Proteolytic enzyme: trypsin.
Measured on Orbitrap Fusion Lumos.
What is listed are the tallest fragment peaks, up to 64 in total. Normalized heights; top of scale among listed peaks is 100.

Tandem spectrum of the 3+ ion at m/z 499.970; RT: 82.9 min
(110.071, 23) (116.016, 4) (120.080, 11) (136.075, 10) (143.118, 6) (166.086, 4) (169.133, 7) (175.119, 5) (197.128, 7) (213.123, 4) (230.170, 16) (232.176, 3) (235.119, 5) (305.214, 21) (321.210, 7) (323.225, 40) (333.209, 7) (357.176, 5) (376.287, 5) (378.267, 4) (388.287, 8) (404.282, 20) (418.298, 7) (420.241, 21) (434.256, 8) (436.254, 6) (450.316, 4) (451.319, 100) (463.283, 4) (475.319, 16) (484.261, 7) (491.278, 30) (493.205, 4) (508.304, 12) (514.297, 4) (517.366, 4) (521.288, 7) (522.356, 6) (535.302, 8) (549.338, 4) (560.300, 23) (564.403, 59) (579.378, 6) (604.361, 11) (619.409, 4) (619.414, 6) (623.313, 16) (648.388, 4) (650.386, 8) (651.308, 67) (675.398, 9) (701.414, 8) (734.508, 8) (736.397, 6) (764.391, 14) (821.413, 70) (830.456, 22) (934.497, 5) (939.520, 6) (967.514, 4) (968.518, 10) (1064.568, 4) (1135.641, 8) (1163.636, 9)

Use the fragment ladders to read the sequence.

Neutral precursor mass: 1496.888 Da, from m/z 499.970 at charge 3+.

y ions: C-terminus first, starting mass water plus a proton (19.018):
y1 451.319: +432.301 = K(+304.21)
y2 564.403: +113.084 = L/I
y4 734.508: +170.105 = tentatively A + V, or G + L/I, order unknown
Last y ion to MH+: 763.39 = residues not identified by this step

The b-ion series, read from the N-terminus, with a start of 1.007 (one proton):
b1 420.241: +419.234 = D with the terminal +304.21
b2 491.278: +71.037 = A
b3 651.308: +160.030 = C(+57.02)
b4 764.391: +113.083 = L/I
b5 821.413: +57.022 = G
b6 934.497: +113.084 = L/I
Subtract the last b ion from the whole peptide (MH+, less water): 545.39 = tentatively K(+304.21) + L/I, order unknown

The matched sequence, (+304.21)-DAC(+57.02)LGIIK(+304.21), has a theoretical mass of 1496.888 Da. Note that the steps do not separate L from I.

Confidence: confident
Annotation: 305.214 (cleaved tag), 420.241 (b1+), 451.319 (y1+), 463.283 (a2+), 491.278 (b2+), 564.403 (y2+), 623.313 (a3+), 651.308 (b3+), 734.508 (y4+), 736.397 (a4+), 764.391 (b4+), 821.413 (b5+), 934.497 (b6+)